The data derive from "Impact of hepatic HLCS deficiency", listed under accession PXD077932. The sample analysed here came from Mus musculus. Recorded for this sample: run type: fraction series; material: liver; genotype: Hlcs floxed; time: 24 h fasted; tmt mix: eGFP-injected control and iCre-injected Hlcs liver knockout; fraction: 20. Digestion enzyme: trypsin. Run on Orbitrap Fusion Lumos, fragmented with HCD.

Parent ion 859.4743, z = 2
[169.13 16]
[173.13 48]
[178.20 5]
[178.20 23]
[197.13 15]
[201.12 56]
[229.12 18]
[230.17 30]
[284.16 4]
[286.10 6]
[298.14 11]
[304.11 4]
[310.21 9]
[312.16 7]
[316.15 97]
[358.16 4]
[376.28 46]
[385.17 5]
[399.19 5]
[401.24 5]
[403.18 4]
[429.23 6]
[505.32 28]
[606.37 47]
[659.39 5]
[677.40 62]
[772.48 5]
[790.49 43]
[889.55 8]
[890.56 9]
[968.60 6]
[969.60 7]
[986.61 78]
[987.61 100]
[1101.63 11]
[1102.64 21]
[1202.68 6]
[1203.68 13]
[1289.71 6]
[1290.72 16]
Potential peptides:
#1 SLDLSTDPVLATEK[+229.1629], 99%
Molecular formula: C72[13C]4H129N16[15N]O27
Monoisotopic mass: 1716.9348 Da
Precursor error: -0.5 ppm
Intensity explained: 77%
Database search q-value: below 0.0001
Protein match: Angiotensinogen (Agt, P11859)
Protein positions: 228-241
Protein's organism: Mus musculus
Neutral mass: 1716.934 Da
Peak labels:
[169.13 16] (internal PV-CO)
[173.13 48] (a2)
[178.20 5] (?)
[178.20 23] (?)
[197.13 15] (internal PV)
[201.12 56] (b2)
[229.12 18] (internal LD)
[230.17 30] (cleaved tag)
[284.16 4] (?)
[286.10 6] (internal STD-H2O)
[298.14 11] (b3-H2O)
[304.11 4] (internal STD)
[310.21 9] (internal PVL)
[312.16 7] (internal DPV)
[316.15 97] (b3)
[358.16 4] (?)
[376.28 46] (y1)
[385.17 5] (?)
[399.19 5] (?)
[401.24 5] (a4)
[403.18 4] (?)
[429.23 6] (b4)
[505.32 28] (y2)
[606.37 47] (y3)
[659.39 5] (y4-H2O)
[677.40 62] (y4)
[772.48 5] (y5-H2O)
[790.49 43] (y5)
[889.55 8] (y6)
[890.56 9] (y6 13C)
[968.60 6] (y7-H2O)
[969.60 7] (?)
[986.61 78] (y7)
[987.61 100] (?)
[1101.63 11] (y8)
[1102.64 21] (?)
[1202.68 6] (y9)
[1203.68 13] (?)
[1289.71 6] (y10)
[1290.72 16] (?)